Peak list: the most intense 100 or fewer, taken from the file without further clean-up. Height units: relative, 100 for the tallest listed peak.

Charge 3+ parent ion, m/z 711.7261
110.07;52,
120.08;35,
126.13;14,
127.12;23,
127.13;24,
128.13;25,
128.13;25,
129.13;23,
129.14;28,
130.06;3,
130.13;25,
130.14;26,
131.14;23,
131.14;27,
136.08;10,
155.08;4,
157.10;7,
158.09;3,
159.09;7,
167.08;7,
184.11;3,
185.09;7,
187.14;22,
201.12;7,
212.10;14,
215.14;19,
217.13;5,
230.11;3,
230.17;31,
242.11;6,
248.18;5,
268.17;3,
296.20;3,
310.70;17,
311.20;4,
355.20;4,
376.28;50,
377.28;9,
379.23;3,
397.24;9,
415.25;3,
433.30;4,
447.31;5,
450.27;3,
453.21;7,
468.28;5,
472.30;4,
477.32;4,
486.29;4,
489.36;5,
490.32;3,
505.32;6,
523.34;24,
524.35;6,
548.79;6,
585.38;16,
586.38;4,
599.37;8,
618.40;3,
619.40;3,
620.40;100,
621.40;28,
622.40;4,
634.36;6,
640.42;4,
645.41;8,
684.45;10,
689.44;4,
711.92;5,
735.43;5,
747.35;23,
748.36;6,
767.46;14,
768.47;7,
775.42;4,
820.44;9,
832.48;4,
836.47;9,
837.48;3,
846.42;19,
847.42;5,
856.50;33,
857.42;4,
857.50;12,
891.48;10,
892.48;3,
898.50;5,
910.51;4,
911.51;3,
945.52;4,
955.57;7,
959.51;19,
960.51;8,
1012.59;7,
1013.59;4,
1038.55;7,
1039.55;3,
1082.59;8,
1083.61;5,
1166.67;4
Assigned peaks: 120.08 [Imm-F] | 126.13 [reporter] | 127.12 [reporter] | 127.13 [reporter] | 128.13 [reporter] | 128.13 [reporter] | 129.13 [reporter] | 129.14 [reporter] | 130.13 [reporter] | 130.14 [reporter] | 131.14 [reporter] | 131.14 [reporter] | 187.14 [a2] | 215.14 [b2] | 230.17 [intact tag] | 242.11 [int. PGS] | 310.70 [y3++] | 311.20 [y3++ iso1] | 376.28 [y1] | 377.28 [y1 iso1] | 397.24 [b4-H2O] | 415.25 [b4] | 453.21 [int. PGSPN] | 523.34 [y2] | 524.35 [y2 iso1] | 599.37 [b6] | 620.40 [y3] | 621.40 [y3 iso1] | 622.40 [y3 iso2] | 767.46 [y4] | 768.47 [y4 iso1] | 898.50 [y5] | 1082.59 [y7]
Peptide: TLISLAPGSPNPSMFPFK(+229.16) [almost certain, 98%]
Mods: a TMT 6/10/11-plex tag on K18; Precursor error: +1.0 ppm; Share of listed intensity explained: 58%; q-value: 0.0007; Protein: Kynurenine/alpha-aminoadipate aminotransferase, mitochondrial (Aadat, Q9WVM8); Species: Mus musculus; Observed mass: 2132.156 Da

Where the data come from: organism=Mus musculus. Experimental condition: strain: C57BL/6N; sex: male and female mixed in TMT set. Digestion protease: trypsin. Acquired on Orbitrap Exploris 240 with HCD.